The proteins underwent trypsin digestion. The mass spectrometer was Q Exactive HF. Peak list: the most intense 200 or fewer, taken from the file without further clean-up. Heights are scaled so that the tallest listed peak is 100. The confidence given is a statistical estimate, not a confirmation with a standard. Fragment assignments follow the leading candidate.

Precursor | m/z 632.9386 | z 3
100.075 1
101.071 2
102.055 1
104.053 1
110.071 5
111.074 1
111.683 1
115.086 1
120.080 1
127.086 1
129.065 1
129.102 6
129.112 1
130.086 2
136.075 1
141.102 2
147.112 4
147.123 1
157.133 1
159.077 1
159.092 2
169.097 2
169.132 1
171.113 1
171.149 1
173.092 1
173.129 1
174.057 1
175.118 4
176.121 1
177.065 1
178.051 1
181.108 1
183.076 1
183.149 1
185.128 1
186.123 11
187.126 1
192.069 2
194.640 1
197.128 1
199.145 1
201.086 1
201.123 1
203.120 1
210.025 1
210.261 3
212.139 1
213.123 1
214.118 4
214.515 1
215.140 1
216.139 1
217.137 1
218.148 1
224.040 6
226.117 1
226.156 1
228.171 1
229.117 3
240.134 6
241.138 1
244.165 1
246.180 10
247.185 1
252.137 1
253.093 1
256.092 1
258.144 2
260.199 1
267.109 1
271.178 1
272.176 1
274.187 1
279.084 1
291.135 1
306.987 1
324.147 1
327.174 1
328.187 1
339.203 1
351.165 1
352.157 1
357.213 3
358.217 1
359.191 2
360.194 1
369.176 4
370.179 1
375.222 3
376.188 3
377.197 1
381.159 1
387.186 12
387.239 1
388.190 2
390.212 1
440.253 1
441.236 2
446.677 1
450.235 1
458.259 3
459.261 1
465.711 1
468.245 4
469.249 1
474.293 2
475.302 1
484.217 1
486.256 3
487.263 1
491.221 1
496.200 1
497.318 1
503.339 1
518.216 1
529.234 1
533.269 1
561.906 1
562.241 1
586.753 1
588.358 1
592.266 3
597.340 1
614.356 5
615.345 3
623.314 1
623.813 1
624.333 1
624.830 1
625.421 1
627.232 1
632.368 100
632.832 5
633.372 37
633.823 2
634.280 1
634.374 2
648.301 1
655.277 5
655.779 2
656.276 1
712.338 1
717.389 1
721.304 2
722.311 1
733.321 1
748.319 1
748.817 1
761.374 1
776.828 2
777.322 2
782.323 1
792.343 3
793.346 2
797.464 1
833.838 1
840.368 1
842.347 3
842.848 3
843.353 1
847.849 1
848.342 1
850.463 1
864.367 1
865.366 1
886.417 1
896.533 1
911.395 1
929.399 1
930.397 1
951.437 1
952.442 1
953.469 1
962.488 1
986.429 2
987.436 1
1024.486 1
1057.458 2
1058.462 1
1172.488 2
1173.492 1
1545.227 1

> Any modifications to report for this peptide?
Nope.

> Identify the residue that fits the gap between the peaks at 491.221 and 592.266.
Measured gap 101.045 versus residue mass 101.048: a match to threonine (T).

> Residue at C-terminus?
R = arginine.

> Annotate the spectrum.
y1 175.118
y4 376.188
y5 491.221
y6 592.266
y7 721.304
y8 792.343
y9 929.399
y10 986.429
y11 1057.458
y11^2+ 529.234
y12 1172.488
y12^2+ 586.753
y13^2+ 655.277
y14^2+ 748.319
y15^2+ 776.828
y15^3+ 518.216
y16^2+ 842.347
b2 214.118
y7-H2O^2+ 352.157
y16-NH3^2+ 833.838
a2 186.123
imm E 102.055
imm M 104.053
imm H 110.071
imm R 129.112
imm W 159.092
imm H 13C 111.074
y1 13C 176.121
a2 13C 187.126
y13^2+ 13C 655.779
y13^2+ 13C2 656.276
y7 13C 722.311
y14^2+ 13C 748.817
y8 13C 793.346
y16^2+ 13C 842.848
y16^2+ 13C2 843.353
y9 13C 930.397
y10 13C 987.436
y11 13C 1058.462
y12 13C 1173.492

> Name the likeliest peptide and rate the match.
NVMGWHDAGHAETDSGGR (prob. 0.99)